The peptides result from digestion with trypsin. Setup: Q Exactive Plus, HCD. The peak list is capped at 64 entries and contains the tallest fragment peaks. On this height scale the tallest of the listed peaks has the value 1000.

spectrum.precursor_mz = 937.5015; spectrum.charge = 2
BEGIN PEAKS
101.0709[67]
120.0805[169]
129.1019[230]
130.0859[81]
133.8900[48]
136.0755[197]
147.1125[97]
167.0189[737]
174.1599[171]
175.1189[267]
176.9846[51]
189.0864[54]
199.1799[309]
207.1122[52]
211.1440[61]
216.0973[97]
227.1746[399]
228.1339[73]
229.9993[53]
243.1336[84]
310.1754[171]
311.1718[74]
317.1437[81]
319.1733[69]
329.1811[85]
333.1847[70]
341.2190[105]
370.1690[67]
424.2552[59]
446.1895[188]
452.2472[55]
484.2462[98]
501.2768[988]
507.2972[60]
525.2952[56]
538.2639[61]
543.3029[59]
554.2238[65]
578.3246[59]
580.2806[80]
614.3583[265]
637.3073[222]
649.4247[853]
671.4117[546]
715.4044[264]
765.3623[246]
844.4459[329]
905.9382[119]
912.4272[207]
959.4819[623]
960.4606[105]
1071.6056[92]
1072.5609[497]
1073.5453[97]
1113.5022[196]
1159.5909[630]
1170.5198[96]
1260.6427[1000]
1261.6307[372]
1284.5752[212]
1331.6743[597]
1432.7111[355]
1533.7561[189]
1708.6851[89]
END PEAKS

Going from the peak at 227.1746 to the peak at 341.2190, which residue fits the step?
The gap is 114.0444, which matches asparagine (N), residue mass 114.0429.

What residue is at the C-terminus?
Arginine (R)

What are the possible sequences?
* ILNTTATSLDETLPASAR [99%]

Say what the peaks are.
y1 +R (175.12), y3 +SA (333.18), y5 +PA (501.28), y8 +ETL (844.45), y9 +D (959.48), y10 +L (1072.56), y13 +ATS (1331.67), y14 +T (1432.71), y15 +T (1533.76), b2 +IL (227.17), b3 +N (341.22), b5 +TT (543.30), b6 +A (614.36), b7 +T (715.40), b11 (1159.59), b12 +T (1260.64), y5-NH3 (484.25), b4-H2O (424.26), b5-H2O (525.30), a2 (199.18), int. TS (189.09), int. LP (211.14), int. NT (216.10), int. LN (228.13), int. LNT-H2O (311.17), int. NTT (317.14), int. LNT (329.18)

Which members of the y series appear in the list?
y1, y3, y5, y8, y9, y10, y13, y14 and y15.

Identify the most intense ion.
Identity of m/z 1260.6427: b12 - the first 12 residues (ILNTTATSLDET), charge 1+.

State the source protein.
C4-dicarboxylate transporter (VC_A0205, Q9KMW3), residues 215 to 232.

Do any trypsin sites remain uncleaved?
Zero missed sites.